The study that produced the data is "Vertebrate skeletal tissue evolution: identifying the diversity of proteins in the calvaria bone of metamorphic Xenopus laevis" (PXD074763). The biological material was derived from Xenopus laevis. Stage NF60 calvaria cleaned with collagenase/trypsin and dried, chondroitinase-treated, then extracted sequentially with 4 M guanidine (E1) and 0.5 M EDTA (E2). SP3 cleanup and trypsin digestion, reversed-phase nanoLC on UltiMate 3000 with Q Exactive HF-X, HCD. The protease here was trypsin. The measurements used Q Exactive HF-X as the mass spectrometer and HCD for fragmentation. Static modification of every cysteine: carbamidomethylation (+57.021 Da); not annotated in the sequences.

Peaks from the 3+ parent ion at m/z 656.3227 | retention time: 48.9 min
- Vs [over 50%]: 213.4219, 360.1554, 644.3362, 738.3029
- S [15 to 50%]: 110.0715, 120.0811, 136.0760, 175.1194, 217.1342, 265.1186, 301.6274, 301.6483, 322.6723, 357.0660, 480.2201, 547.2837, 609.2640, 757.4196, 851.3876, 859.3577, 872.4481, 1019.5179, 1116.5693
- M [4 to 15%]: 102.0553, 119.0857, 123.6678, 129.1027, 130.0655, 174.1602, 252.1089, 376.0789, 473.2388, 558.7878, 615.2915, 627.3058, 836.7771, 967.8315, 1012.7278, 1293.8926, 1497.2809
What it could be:
1. HNDLEEIPFDLPGSVER (prob. 0.99)
Explained intensity: 63% | Termini: one end was not made by the enzyme | Residues the ladder does not order: H1-N2, D3-L4, G13-E16
Ions assigned: 102.0553 imm E | 110.0715 imm H | 120.0811 imm F | 175.1194 y1 | 252.1089 b2 | 322.6723 y6++ | 360.1554 int. PFD | 473.2388 y4-NH3 | 480.2201 b4 | 547.2837 y5 | 558.7878 y10++ | 609.2640 b5 | 627.3058 y6-NH3 | 644.3362 y6 | 738.3029 b6 | 757.4196 y7 | 851.3876 b7 | 872.4481 y8 | 1019.5179 y9 | 1116.5693 y10